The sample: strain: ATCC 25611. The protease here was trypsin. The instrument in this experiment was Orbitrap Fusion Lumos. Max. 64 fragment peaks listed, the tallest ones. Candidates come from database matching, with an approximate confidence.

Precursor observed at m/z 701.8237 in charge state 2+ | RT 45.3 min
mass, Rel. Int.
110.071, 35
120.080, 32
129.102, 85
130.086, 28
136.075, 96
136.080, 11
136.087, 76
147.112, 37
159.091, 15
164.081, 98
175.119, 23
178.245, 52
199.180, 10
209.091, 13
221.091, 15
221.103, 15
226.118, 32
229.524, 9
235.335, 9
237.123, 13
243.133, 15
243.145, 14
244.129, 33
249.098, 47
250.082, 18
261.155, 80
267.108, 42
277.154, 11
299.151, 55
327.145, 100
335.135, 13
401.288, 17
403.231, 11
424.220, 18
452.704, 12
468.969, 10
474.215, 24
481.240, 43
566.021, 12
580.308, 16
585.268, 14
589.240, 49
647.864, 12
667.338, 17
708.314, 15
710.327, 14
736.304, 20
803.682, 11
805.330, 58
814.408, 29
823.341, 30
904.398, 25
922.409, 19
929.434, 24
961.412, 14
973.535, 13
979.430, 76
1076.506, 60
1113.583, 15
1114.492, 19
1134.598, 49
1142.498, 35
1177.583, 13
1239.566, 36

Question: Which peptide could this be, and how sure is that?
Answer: {"(+26)-HYFDFSVGYNK": "good, 90%"}

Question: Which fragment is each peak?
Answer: 327.145 (b2); 164.081 (b1); 136.075 (imm Y); 129.102 (y1-18); 261.155 (y2); 979.430 (b8); 136.087 (a1); 1076.506 (y9); 805.330 (b6-18); 299.151 (a2); 589.240 (b4); 481.240 (y4); 147.112 (y1); 1239.566 (y10); 1142.498 (b9); 110.071 (imm H); 244.129 (y2-17); 120.080 (imm F); 823.341 (b6); 814.408 (y7); 130.086 (y1-17); 904.398 (b7-18); 929.434 (y8); 474.215 (b3); 736.304 (b5); 922.409 (b7); 1114.492 (a9); 424.220 (y3); 667.338 (y6); 580.308 (y5); 708.314 (a5); 221.091 (internal GY); 961.412 (b8-18); 243.145 (y2-18); 335.135 (internal GYN); 452.704 (b7-18(2+))